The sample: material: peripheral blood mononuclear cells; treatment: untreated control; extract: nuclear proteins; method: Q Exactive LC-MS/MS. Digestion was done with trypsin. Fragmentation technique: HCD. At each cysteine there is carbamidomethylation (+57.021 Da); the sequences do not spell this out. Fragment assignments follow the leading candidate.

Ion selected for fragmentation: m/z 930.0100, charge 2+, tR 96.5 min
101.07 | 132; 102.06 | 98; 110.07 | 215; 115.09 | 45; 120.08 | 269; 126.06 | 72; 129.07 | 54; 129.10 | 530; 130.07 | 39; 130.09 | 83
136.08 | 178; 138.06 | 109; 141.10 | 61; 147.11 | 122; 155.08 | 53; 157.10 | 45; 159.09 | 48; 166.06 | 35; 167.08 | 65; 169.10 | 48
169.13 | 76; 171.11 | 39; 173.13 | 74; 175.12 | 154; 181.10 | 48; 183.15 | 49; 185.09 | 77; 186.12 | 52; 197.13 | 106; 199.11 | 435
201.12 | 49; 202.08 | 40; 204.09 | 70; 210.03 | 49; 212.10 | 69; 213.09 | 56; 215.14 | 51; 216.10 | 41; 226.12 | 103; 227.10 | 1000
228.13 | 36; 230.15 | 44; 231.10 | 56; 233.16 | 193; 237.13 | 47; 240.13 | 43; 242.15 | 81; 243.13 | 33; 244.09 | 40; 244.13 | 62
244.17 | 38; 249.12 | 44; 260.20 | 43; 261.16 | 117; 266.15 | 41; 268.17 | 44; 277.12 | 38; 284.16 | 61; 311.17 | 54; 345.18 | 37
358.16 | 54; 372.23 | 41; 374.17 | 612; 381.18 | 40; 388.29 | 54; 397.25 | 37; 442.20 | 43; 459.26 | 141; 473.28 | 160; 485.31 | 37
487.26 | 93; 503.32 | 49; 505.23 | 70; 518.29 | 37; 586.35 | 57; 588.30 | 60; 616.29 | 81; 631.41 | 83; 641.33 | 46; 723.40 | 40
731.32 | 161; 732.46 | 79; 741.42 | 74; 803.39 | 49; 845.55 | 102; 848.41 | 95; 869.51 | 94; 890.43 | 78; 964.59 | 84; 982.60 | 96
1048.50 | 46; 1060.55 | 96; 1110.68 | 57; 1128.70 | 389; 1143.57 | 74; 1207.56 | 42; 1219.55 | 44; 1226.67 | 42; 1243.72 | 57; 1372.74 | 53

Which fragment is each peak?
  147.11 y1
  260.20 y2
  388.29 y3
  503.32 y4
  631.41 y5
  732.46 y6
  845.55 y7
  1128.70 y10
  1243.72 y11
  227.10 b2
  374.17 b3
  487.26 b4
  616.29 b5
  731.32 b6
  129.10 y1-H2O
  130.09 y1-NH3
  485.31 y4-H2O
  1110.68 y10-H2O
  199.11 a2
  459.26 a4
  588.30 a5
  266.15 int(PSV-H2O)
  284.16 int(PSV)
  345.18 int(TKD)
  358.16 int(LED)
  372.23 int(KDK)
  397.25 int(PSVL)
  505.23 int(FLED)
  102.06 E immonium
  120.08 F immonium

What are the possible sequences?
{"PEFLEDPSVLTKDKLK": "99%"}

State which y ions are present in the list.
y1, y2, y3, y4, y5, y6, y7, y10 and y11.

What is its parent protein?
Lamina-associated polypeptide 2, isoform alpha (TMPO, P42166), residues 2 to 17.